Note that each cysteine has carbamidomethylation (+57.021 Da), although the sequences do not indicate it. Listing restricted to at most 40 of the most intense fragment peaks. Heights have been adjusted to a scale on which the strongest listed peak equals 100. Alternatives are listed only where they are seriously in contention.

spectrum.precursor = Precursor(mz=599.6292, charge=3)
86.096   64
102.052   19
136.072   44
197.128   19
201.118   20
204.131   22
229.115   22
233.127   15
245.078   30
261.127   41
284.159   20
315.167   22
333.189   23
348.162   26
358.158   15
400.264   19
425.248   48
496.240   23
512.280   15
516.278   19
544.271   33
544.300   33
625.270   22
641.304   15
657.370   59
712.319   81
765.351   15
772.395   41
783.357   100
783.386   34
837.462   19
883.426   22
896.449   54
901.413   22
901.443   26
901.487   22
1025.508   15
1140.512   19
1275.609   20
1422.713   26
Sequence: M(+15.99)LSPVIDELASEYEGK (confidence 0.99)
Elemental formula: C78H125N17O29S
Intensity explained: 59%
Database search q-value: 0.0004
Protein: Thioredoxin (trxA, P66928)
Species: Helicobacter pylori
Ion assignments: {"y7": 783.357, "y6": 712.319, "L/I immonium": 86.096, "b6": 657.370, "y8": 896.449, "b2": 261.127, "b7": 772.395, "b5": 544.271, "int. DE": 245.078, "b3": 348.162, "b8": 901.443, "y4": 496.240, "y2": 204.131, "y3-H2O": 315.167, "b8-H2O": 883.426, "b2-CH4SO": 197.128, "y10": 1140.512, "a2": 233.127, "y7-H2O": 765.351}

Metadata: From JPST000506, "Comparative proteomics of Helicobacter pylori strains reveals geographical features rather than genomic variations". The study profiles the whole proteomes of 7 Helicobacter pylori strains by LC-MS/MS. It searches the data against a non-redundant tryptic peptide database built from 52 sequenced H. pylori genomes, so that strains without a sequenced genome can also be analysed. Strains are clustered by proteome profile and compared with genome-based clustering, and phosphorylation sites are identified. Sample conditions: organism: Helicobacter pylori. Proteolytic enzyme: trypsin.